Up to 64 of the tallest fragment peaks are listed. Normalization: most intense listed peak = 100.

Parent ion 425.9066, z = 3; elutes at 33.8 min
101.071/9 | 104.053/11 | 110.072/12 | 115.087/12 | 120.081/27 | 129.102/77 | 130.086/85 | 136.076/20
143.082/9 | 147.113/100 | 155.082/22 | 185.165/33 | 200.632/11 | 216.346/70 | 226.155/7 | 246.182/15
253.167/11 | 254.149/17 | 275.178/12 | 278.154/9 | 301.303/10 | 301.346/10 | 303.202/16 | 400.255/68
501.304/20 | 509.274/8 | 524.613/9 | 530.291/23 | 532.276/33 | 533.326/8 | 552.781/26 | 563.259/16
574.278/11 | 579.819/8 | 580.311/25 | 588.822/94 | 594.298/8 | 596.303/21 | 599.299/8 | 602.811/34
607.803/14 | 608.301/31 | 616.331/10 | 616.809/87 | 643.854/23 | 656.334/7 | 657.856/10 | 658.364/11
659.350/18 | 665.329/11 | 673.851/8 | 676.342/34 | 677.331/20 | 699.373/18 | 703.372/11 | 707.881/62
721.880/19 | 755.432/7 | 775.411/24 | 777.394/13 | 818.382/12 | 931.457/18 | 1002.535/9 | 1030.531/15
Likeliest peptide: VLRYQDTPGVK, probability 99%
Molecular formula: C57H94N16O17; Calculated monoisotopic mass: 1274.6983 Da; Mass error: -0.2 ppm; Explained intensity: 47%; Backbone bonds with an ion: 8 of 10; Neutral mass: 1274.698 Da; Termini: one end was not made by the enzyme
Peak annotations: 101.071: imm(Q); 129.102: y1-H2O; 130.086: y1-NH3; 136.076: imm(Y); 147.113: y1; 185.165: a2; 200.632: y4²⁺; 246.182: y2; 254.149: PGV internal; 303.202: y3; 400.255: y4; 501.304: y5; 532.276: y9²⁺; 563.259: RYQD internal; 579.819: y10-H2O²⁺; 580.311: y10-NH3²⁺; 588.822: y10²⁺; 599.299: y6-NH3; 616.331: y6; 775.411: b6; 1002.535: a9; 1030.531: b9

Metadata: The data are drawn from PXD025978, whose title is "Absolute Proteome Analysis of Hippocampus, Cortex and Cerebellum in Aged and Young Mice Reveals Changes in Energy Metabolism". Origin (species): Mus musculus. Sample conditions: strain: C57BL/10J; extract: SDS lysate, MED FASP LysC and trypsin digest. The enzyme used for digestion was trypsin. Spectra were acquired by HCD fragmentation; the instrument was Q Exactive HF.